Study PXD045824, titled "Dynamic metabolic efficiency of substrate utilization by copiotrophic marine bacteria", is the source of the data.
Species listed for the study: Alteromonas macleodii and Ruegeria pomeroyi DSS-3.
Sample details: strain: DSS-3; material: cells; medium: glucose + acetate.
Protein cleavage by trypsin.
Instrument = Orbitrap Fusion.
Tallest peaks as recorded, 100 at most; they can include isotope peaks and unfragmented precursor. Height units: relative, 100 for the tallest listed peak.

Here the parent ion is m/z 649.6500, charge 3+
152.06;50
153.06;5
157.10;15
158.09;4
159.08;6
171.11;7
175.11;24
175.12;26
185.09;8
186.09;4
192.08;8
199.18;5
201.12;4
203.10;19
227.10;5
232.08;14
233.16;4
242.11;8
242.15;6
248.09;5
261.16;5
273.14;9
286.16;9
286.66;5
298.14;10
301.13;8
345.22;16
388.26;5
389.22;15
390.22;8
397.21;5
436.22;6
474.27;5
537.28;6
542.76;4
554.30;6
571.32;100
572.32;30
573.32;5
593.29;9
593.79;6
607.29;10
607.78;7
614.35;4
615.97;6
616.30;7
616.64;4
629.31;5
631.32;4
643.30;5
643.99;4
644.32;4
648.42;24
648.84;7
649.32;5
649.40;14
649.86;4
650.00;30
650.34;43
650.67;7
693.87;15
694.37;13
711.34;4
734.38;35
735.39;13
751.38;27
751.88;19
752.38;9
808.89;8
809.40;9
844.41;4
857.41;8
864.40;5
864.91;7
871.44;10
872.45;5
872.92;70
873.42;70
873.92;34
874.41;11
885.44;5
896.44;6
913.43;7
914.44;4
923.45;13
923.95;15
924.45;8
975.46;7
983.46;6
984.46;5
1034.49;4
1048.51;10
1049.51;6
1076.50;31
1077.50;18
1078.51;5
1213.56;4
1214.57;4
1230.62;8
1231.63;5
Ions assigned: y1 = 175.12, y3 = 345.22, y4 = 474.27, y5 = 571.32, y5++ = 286.16, y6 = 734.38, y7 = 871.44, y7++ = 436.22, y8 = 1034.49, y10 = 1230.62, y11++ = 693.87, y12++ = 751.38, y13++ = 808.89, y14++ = 844.41, y15++ = 872.92, y16++ = 923.45, y16+++ = 615.97, b2 = 203.10, b9 = 913.43, b10 = 1076.50, b11 = 1213.56, b11++ = 607.29, y1-NH3 = 158.09, y5-NH3 = 554.30, y15-NH3++ = 864.40, b2-H2O = 185.09, b3-H2O = 242.11, a2 = 175.11, a9 = 885.44, a10 = 1048.51, internal TG = 159.08, internal AV = 171.11, internal PE = 227.10, internal YH-CO = 273.14, internal PEA = 298.14, internal YH = 301.13, internal PEAV = 397.21, y5++ isotope = 286.66, y5 isotope = 572.32, y5 2nd isotope = 573.32, y16+++ isotope = 616.30, y16+++ 2nd isotope = 616.64, y11++ isotope = 694.37, y6 isotope = 735.39, y12++ isotope = 751.88, y12++ 2nd isotope = 752.38, y15-NH3++ isotope = 864.91, y7 isotope = 872.45, y15++ isotope = 873.42, y15++ 2nd isotope = 873.92, y16++ isotope = 923.95, y16++ 2nd isotope = 924.45, a10 isotope = 1049.51, b10 isotope = 1077.50, b10 2nd isotope = 1078.51, b11 isotope = 1214.57, y10 isotope = 1231.63
Proposed peptides:
#1 TTGADDRPVYHYPEAVR: 0.99
Modifications: none | Chemical formula: C85H127N25O28 | Monoisotopic mass: 1945.9282 Da | Mass error: -0.0 ppm | Explained intensity: 67% | Cleavages seen: 14 of 16 | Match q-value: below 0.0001 | Neutral mass: 1945.928 Da